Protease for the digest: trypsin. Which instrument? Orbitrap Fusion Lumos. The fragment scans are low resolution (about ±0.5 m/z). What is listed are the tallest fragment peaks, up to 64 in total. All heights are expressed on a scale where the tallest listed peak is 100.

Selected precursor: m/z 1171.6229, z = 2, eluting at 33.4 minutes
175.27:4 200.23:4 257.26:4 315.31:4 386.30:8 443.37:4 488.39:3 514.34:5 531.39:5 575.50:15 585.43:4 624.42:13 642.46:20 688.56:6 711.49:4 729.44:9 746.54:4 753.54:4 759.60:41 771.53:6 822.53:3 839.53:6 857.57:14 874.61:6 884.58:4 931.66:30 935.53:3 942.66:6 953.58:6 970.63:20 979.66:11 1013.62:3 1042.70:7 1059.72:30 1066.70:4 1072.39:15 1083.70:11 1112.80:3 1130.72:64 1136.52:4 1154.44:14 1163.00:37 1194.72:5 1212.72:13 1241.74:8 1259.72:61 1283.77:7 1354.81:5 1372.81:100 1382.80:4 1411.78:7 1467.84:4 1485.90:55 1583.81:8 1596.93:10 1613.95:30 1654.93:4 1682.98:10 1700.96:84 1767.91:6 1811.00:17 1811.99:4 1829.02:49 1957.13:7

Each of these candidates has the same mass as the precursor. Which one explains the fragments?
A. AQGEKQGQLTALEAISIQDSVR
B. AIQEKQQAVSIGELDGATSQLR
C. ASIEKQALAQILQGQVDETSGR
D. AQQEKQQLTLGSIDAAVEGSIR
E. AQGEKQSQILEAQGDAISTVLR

E
Matched b and y fragment ions: 14 for A, 6 for B, 3 for C, 6 for D and 34 for E.

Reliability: very strong
Marked peaks: 175.27 is y1; 488.39 is y4; 575.50 is y5; 688.56 is y6; 759.60 is y7; 874.61 is y8; 931.66 is y9; 1059.72 is y10; 1130.72 is y11; 1259.72 is y12; 1372.81 is y13; 1485.90 is y14; 1613.95 is y15; 1700.96 is y16; 1829.02 is y17; 1957.13 is y18; 1072.39 is y20++; 200.23 is b2; 257.26 is b3; 386.30 is b4; 514.34 is b5; 642.46 is b6; 729.44 is b7; 970.63 is b9; 1083.70 is b10; 1212.72 is b11; 1283.77 is b12; 1411.78 is b13; 1583.81 is b15; 1654.93 is b16; 1767.91 is b17; 884.58 is b17++; 1042.70 is y10-NH3; 1112.80 is y11-H2O; 1241.74 is y12-H2O; 1354.81 is y13-H2O; 1467.84 is y14-H2O; 1596.93 is y15-NH3; 1682.98 is y16-H2O; 1811.00 is y17-H2O; 624.42 is b6-H2O; 711.49 is b7-H2O; 839.53 is b8-H2O; 953.58 is b9-NH3; 1066.70 is b10-NH3; 1194.72 is b11-H2O; 942.66 is a9; 857.57 is b8 or y8-NH3; 1163.00 is precursor-H2O++